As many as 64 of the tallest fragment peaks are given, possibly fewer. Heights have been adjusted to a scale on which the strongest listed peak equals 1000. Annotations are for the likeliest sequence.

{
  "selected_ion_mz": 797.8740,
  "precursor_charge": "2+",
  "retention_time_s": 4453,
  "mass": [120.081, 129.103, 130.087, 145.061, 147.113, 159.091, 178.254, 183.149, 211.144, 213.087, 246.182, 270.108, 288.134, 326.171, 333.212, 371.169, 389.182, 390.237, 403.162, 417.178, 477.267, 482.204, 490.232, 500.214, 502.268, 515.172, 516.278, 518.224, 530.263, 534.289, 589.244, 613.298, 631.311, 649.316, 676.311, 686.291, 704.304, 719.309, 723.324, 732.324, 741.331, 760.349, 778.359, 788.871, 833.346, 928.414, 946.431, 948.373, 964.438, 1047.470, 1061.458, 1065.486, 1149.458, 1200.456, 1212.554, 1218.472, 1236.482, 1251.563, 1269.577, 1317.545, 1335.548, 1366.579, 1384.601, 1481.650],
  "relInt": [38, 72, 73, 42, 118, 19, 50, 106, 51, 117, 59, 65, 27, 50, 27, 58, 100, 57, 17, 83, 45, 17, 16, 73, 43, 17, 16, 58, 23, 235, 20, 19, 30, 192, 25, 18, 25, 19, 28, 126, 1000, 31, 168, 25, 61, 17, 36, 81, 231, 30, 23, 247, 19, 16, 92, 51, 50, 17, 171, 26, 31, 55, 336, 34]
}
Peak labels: y_1 +K (147.113), y_2 +V (246.182), y_3 +S (333.212), y_4 +G (390.237), y_5 +S (477.267), y_6 +G (534.289), y_7 +D (649.316), y_8 +E (778.359), y_9 +W (964.438), y_10 +T (1065.486), y_11 +F (1212.554), y_12 +G (1269.577), y_13 +N[+0.9840] (1384.601), y_14 +P (1481.650), y_14²⁺ (741.331), b_2 +LP (211.144), b_3 +N[+0.9840] (326.171), b_5 +GF (530.263), b_6 +T (631.311), b_8 +WE (946.431), b_9 +D (1061.458), y_1-H2O (129.103), y_1-NH3 (130.087), y_6-H2O (516.278), y_8-H2O (760.349), y_10-H2O (1047.470), y_12-H2O (1251.563), y_14-H2O²⁺ (732.324), b_6-H2O (613.298), b_8-H2O (928.414), a_2 (183.149), a_5 (502.268), prec-H2O²⁺ (788.871), int(GS) (145.061), int(PN[+0.9840]) (213.087), int(PN[+0.9840]G) (270.108), int(TW) (288.134), int(TWE) (417.178), int(PN[+0.9840]GFT) (518.224), int(PN[+0.9840]GFTW) (704.304), imm. F (120.081), imm. W (159.091)
Best match: LPN[+0.9840]GFTWEDGSGSVK
Assignment confidence: 99%
Elemental formula: C71H103N17O25; Monoisotopic mass: 1593.7311 Da; Mass error: +1.5 ppm; Explained intensity: 83%; Backbone bonds with an ion: 14 of 14; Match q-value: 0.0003; Source protein: Copper amine oxidase-like protein (Moth_2343, Q2RG10); Residues: 213-227; Observed mass: 1593.733 Da; Order not fixed by the main ion series: none

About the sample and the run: The analysed material came from Moorella thermoacetica ATCC 39073. Experimental condition: strain: ATCC 39073. The peptides result from digestion with trypsin. Precursors were fragmented using HCD; instrument: Orbitrap Fusion Lumos.